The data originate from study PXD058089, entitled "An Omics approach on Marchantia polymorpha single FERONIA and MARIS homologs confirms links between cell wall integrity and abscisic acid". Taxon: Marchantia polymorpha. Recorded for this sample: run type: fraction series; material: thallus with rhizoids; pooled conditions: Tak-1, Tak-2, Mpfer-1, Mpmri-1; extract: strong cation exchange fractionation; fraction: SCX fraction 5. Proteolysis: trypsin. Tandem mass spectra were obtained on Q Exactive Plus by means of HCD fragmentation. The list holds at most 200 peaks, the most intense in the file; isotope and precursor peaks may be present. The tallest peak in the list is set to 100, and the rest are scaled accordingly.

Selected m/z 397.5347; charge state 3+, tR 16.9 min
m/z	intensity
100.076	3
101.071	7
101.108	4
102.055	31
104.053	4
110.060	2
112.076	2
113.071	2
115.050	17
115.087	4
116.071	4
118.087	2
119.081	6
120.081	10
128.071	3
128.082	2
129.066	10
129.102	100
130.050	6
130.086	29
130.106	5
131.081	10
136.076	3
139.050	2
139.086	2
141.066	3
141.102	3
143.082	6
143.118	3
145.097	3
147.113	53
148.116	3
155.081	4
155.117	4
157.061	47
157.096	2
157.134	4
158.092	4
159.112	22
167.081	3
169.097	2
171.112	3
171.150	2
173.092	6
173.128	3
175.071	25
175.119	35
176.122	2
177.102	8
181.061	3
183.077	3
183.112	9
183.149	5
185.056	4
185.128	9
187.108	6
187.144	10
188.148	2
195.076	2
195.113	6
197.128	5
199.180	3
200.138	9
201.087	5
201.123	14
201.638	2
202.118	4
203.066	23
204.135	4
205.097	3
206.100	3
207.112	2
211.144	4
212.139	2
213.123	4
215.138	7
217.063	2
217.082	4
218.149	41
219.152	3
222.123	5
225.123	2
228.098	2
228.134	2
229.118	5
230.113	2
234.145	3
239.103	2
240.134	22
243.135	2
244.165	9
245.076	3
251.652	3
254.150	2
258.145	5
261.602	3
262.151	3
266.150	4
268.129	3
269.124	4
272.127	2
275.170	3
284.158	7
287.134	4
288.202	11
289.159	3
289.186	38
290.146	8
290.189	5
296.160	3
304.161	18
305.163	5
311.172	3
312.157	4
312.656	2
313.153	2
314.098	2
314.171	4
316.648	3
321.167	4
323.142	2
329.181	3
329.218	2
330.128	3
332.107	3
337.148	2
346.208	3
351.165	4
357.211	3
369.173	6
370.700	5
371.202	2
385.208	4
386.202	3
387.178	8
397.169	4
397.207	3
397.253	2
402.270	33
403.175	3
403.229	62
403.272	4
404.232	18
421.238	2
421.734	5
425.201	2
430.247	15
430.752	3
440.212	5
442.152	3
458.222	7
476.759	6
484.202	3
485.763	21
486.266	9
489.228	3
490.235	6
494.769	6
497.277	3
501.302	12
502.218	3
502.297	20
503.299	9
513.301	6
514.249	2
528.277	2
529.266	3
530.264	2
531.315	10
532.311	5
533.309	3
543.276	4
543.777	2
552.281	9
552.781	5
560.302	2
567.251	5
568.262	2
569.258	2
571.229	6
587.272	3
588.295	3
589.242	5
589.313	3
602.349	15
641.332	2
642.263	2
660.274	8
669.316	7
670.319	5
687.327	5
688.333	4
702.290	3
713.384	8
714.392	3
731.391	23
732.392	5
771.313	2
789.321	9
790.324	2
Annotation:
m/z 147.113: y1 +K
m/z 218.149: y2 +A
m/z 289.186: y3 +A
m/z 145.097: y3^2
m/z 402.270: y4 +L
m/z 201.638: y4^2
m/z 531.315: y5 +E
m/z 602.349: y6 +A
m/z 731.391: y7 +E
m/z 430.247: y8^2 +K
m/z 494.769: y9^2 +E
m/z 552.281: y10^2 +D
m/z 203.066: b2 +SD
m/z 332.107: b3 +E
m/z 589.242: b5 +KE
m/z 789.321: b7 +AE
m/z 129.102: y1-H2O
m/z 130.086: y1-NH3
m/z 200.138: y2-H2O
m/z 201.123: y2-NH3
m/z 513.301: y5-H2O
m/z 713.384: y7-H2O
m/z 421.238: y8-H2O^2
m/z 421.734: y8-NH3^2
m/z 485.763: y9-H2O^2
m/z 543.276: y10-H2O^2
m/z 185.056: b2-H2O
m/z 314.098: b3-H2O
m/z 571.229: b5-H2O
m/z 771.313: b7-H2O
m/z 175.071: a2
m/z 296.160: int(AEL-H2O)
m/z 311.172: int(KEA-H2O)
m/z 314.171: int(AEL)
m/z 329.181: int(KEA)
m/z 330.128: int(EAE)
m/z 385.208: int(AELA)
m/z 458.222: int(EKEA)
m/z 101.108: K immonium
m/z 102.055: E immonium
m/z 130.106: y1-H2O 13C
m/z 148.116: y1 13C
m/z 219.152: y2 13C
m/z 290.189: y3 13C
m/z 403.272: y4 13C
m/z 430.752: y8^2 13C
m/z 486.266: y9-H2O^2 13C
m/z 543.777: y10-H2O^2 13C
m/z 552.781: y10^2 13C
m/z 714.392: y7-H2O 13C
m/z 732.392: y7 13C
m/z 790.324: b7 13C
Candidate: SDEKEAELAAK
Conf.: confident, 99%
Molecular formula: C49H83N13O21
Error: -0.3 ppm
Matched intensity: 44%
Backbone bonds with an ion: 10 of 10
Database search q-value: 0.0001